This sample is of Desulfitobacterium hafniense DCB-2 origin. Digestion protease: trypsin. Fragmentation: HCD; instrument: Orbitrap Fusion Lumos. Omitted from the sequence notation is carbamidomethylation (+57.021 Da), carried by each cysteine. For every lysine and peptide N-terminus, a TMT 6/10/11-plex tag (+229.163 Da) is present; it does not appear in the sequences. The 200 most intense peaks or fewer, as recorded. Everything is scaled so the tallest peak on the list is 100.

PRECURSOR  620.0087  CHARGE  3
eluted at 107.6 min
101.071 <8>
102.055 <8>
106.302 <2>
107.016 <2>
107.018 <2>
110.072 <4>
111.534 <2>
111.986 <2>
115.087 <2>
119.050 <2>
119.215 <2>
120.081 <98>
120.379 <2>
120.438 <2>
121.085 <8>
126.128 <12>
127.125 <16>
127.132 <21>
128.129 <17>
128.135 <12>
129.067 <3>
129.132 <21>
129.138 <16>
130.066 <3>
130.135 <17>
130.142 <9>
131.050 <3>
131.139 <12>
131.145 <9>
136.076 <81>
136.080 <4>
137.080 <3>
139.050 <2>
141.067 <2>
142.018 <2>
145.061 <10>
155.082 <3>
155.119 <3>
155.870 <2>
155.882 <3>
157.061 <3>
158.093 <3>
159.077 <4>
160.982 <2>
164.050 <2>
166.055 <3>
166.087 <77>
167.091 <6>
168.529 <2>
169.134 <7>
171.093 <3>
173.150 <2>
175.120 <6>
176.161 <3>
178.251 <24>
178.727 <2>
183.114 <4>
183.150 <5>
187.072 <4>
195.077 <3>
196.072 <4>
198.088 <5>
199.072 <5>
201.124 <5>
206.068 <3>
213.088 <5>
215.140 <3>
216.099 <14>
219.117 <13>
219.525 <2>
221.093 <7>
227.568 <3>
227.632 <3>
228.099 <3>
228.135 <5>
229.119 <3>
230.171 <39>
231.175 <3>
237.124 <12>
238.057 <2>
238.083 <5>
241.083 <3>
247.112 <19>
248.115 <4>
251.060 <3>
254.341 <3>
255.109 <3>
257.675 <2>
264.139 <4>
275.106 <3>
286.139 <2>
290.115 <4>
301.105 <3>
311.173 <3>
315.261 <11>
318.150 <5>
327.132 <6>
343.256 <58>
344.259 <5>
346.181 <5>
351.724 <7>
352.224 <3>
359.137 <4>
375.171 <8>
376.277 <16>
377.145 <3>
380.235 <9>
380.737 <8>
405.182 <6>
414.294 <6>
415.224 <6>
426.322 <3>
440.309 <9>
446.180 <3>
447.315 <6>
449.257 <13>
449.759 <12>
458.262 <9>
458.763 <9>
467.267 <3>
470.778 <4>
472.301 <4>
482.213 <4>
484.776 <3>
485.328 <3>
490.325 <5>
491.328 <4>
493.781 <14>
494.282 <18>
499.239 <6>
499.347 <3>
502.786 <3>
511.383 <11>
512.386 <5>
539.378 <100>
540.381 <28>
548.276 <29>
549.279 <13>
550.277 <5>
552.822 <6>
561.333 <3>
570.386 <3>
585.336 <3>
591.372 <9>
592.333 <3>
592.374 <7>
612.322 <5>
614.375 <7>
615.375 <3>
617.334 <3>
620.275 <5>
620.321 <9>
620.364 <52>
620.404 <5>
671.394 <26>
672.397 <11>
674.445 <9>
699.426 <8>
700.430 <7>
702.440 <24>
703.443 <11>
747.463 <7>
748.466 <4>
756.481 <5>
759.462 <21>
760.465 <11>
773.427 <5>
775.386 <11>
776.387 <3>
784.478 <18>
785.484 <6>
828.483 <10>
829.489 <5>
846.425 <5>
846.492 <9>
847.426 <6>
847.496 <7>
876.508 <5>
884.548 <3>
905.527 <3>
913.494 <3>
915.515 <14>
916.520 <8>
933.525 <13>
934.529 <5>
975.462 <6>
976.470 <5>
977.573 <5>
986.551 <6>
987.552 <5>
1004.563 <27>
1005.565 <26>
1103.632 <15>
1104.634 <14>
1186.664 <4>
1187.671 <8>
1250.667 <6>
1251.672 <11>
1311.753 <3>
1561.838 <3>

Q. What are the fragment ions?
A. 102.055: imm E | 110.072: imm H | 126.128: reporter | 127.125: reporter | 127.132: reporter | 128.129: reporter | 128.135: reporter | 129.132: reporter | 129.138: reporter | 130.135: reporter | 130.142: reporter | 131.139: reporter | 131.145: reporter | 136.076: imm Y | 137.080: imm Y 13C | 158.093: y1-NH3 | 175.120: y1 | 230.171: tag ion | 231.175: tag ion 13C | 315.261: a1 | 343.256: b1 | 344.259: b1 13C | 346.181: y4 | 414.294: b2 | 482.213: y5-NH3 | 485.328: b3 | 499.239: y5 | 612.322: y6 | 614.375: b4 | 615.375: b4 13C | 671.394: b5 | 672.397: b5 13C | 756.481: a6 | 775.386: y7 | 776.387: y7 13C | 784.478: b6 | 785.484: b6 13C | 846.425: y8 | 975.462: y9 | 976.470: y9 13C

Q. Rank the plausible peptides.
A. IAAEGIVEAYIH[Oxidation]GGGR
Assignment confidence: fairly high